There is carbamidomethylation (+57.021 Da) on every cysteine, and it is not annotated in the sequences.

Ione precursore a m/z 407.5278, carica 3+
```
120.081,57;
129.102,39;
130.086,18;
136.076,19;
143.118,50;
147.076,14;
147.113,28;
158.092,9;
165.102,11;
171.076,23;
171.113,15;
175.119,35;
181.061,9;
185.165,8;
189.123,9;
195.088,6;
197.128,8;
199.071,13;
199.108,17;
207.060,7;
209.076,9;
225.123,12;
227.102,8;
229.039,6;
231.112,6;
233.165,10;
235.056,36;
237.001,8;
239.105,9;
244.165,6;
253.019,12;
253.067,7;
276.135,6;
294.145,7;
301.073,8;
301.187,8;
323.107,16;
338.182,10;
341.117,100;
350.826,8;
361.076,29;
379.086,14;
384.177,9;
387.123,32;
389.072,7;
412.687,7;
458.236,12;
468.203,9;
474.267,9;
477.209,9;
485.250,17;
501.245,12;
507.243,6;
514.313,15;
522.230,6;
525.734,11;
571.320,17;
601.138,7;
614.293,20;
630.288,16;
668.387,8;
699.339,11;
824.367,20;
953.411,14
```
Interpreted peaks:
* 175.119 = y(1) +R
* 338.182 = y(2) +Y
* 501.245 = y(3) +Y
* 630.288 = y(4) +E
* 384.177 = y(5)++ +H
* 824.367 = y(6) +G
* 412.687 = y(6)++
* 953.411 = y(7) +E
* 477.209 = y(7)++
* 525.734 = y(8)++ +P
* 350.826 = y(8)+++
* 171.113 = b(2) +AV
* 158.092 = y(1)-NH3
* 468.203 = y(7)-H2O++
* 143.118 = a(2)
* 136.076 = imm. Y
Leading candidate: AVPEGHEYYR (almost certain)
Mods: none
Calculated mass: 1219.5622 Da
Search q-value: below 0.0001
Taxon: Homo sapiens
Residues whose order the peaks leave open: A1-V2

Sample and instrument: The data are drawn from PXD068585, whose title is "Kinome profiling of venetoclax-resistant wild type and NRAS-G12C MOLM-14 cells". The biological material was derived from Homo sapiens. Recorded for this sample: strain: MOLM-14; material: cells; genotype: NRAS G12C; extract: multiplexed kinase inhibitor bead enrichment. The enzyme used for digestion was trypsin. For these measurements the instrument was Q Exactive HF and fragmentation was done by HCD.